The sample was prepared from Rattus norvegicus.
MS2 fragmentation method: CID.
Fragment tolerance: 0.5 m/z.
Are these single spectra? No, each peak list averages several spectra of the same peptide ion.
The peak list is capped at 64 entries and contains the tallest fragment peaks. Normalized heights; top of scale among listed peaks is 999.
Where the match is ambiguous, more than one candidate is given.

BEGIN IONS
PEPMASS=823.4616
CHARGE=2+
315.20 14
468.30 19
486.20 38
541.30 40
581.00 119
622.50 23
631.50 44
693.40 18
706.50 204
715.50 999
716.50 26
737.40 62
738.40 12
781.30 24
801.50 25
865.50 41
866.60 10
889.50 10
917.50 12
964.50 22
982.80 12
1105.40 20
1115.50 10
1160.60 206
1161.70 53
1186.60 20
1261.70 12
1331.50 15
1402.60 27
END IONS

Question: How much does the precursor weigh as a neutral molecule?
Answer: 1644.909 Da [(m/z − 1.00728) × 2].

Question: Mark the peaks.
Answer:
- 315.20: y3 +APK
- 541.30: y5 +PE
- 737.40: y7 +PV
- 865.50: y8 +K
- 964.50: y9 +V
- 1160.60: y11 +PV
- 581.00: y11++
- 1261.70: y12 +T
- 631.50: y12++
- 715.50: y14++ +PA
- 486.20: b5
- 781.30: b8 +PVV
- 1402.60: b14
- 622.50: y12-H2O++
- 706.50: y14-H2O++
- 738.40: y7 M+1
- 866.60: y8 M+1
- 1161.70: y11 M+1

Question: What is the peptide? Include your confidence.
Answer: TDPATPVVKPVPEAPK
Match probability: 99%

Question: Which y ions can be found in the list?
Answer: y3, y5, y7, y8, y9, y11, y12 and y14.

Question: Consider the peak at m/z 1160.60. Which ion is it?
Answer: Peak m/z 1160.60 -> y11: the last 11 residues (PVVKPVPEAPK), charge 1+.